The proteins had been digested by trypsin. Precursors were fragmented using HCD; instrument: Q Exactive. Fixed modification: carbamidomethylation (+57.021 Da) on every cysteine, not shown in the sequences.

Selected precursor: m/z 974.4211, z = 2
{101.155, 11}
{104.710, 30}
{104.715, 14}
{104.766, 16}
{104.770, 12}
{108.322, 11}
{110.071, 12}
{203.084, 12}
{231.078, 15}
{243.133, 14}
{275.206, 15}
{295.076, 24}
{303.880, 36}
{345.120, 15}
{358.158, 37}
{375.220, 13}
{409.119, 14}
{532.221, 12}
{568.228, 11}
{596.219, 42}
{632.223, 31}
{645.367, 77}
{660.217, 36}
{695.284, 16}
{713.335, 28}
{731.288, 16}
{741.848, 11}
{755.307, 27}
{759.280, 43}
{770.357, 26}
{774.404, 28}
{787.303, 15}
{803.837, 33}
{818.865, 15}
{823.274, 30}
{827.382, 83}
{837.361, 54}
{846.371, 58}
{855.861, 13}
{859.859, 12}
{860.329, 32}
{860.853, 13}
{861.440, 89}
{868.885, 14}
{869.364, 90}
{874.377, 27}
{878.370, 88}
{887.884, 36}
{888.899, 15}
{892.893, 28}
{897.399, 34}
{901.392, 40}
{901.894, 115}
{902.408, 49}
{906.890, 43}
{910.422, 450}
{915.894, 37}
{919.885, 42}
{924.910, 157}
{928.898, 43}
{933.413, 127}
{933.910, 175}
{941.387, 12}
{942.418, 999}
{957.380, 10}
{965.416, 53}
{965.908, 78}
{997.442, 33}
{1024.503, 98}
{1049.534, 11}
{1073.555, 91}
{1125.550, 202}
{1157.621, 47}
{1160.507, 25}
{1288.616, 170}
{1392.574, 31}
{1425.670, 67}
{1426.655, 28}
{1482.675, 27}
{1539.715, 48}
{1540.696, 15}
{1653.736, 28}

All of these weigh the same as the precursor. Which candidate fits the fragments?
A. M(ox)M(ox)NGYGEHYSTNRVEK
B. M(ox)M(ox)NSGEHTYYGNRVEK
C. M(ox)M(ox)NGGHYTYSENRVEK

C fits best. For the b and y ions, the match counts are 11 for A, 9 for B and 20 for C.

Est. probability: 99%
Identified fragments: [(110.071, "H immonium"), (231.078, "b_2-CH4SO"), (295.076, "b_2"), (345.120, "b_3-CH4SO"), (375.220, "y_3"), (409.119, "b_3"), (596.219, "b_6-CH4SO"), (632.223, "a_6"), (645.367, "y_5"), (660.217, "b_6"), (713.335, "y_11++"), (741.848, "y_12++"), (759.280, "b_7-CH4SO"), (770.357, "y_13++"), (774.404, "y_6"), (787.303, "b_13++"), (818.865, "y_14-NH3++"), (823.274, "b_7"), (827.382, "y_14++"), (860.329, "b_8-CH4SO"), (861.440, "y_7"), (942.418, "parent-CH4SO++"), (965.416, "parent-H2O++"), (965.908, "parent-NH3++"), (1024.503, "y_8"), (1125.550, "y_9"), (1288.616, "y_10"), (1425.670, "y_11"), (1482.675, "y_12"), (1539.715, "y_13"), (1653.736, "y_14")]